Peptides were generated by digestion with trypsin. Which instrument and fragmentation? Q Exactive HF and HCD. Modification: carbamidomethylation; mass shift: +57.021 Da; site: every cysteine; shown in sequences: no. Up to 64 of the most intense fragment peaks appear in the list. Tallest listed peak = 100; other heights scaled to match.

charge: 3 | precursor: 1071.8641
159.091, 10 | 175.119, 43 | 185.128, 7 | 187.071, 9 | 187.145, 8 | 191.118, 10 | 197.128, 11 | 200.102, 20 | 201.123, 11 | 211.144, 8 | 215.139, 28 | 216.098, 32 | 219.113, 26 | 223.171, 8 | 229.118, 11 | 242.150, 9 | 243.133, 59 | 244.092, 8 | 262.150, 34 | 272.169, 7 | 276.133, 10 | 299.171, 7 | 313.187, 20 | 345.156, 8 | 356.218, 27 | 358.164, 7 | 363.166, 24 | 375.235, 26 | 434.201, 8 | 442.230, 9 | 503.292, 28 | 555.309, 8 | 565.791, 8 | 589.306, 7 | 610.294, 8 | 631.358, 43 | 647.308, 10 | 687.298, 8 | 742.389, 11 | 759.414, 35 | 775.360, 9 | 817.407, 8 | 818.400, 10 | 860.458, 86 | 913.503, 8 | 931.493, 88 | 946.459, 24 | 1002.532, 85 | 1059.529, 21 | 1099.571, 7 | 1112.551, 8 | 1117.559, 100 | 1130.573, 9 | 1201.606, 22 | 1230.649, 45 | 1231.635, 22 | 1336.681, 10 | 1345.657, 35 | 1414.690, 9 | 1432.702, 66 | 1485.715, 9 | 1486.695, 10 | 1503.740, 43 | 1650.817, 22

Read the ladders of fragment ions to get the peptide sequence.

Precursor (3+) at m/z 1071.8641: neutral mass 3212.570 Da.

The y ions, taken from the C-terminus, build up from water plus a proton (19.018):
y1 175.119: +156.101 = R
y2 262.150: +87.031 = S
y3 375.235: +113.085 = L/I
y4 503.292: +128.057 = Q
y5 631.358: +128.066 = Q
y6 759.414: +128.056 = Q
y7 860.458: +101.044 = T
y8 931.493: +71.035 = A
y9 1002.532: +71.039 = A
y10 1117.559: +115.027 = D
y11 1230.649: +113.090 = L/I
y12 1345.657: +115.008 = D
y13 1432.702: +87.045 = S
y14 1503.740: +71.038 = A
y15 1650.817: +147.077 = F
Going from the last y ion to the whole peptide (MH+): 1562.76 = a gap that this step does not resolve

b series, N-terminal end first, starting from the mass of a proton (1.007):
b2 243.133: +242.126 = a gap, perhaps E + L/I, or K + N
b3 356.218: +113.085 = L/I
b5 555.309: +199.091 = a gap, perhaps A + Q
b7 817.407: +262.098 = a gap, perhaps D + F, or M + M
b8 946.459: +129.052 = E
b9 1059.529: +113.070 = L/I
b10 1130.573: +71.044 = A
b11 1201.606: +71.033 = A

b 1201.606 plus y 1650.817 differs from the neutral mass plus two protons by 362.16 = a gap that this step does not resolve

These steps get as far as [242.126]L[199.091][262.098]ELAA[362.16]FASDLDAATQQQLSR, leaving the gaps open. Read L as L or I.

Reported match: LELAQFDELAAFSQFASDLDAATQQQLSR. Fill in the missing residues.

242.126 = LE (calculated 242.127)
199.091 = AQ (calculated 199.096)
262.098 = FD (calculated 262.095)
362.16 = FSQ (calculated 362.159)
Its calculated mass is 3212.563 Da, and the precursor gives 3212.570.

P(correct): 99%
Peaks accounted for: y1 175.119, y2 262.150, y3 375.235, y4 503.292, y5 631.358, y6 759.414, y7 860.458, y8 931.493, y9 1002.532, y10 1117.559, y11 1230.649, y12 1345.657, y13 1432.702, y14 1503.740, y15 1650.817, b2 243.133, b3 356.218, b5 555.309, b7 817.407, b8 946.459, b9 1059.529, b10 1130.573, b11 1201.606, y6-NH3 742.389, y13-H2O 1414.690, y14-H2O 1485.715, y14-NH3 1486.695, b10-H2O 1112.551, a2 215.139, internal LA 185.128, internal DA 187.071, internal AF-CO 191.118, internal AQ 200.102, internal LS 201.123, internal SQ 216.098, internal AF 219.113, internal DL 229.118, internal QL 242.150, internal QF 276.133, internal LAQ 313.187, internal FSQ-H2O 345.156, internal FSQ 363.166, internal AFSQ 434.201, internal ELAQ 442.230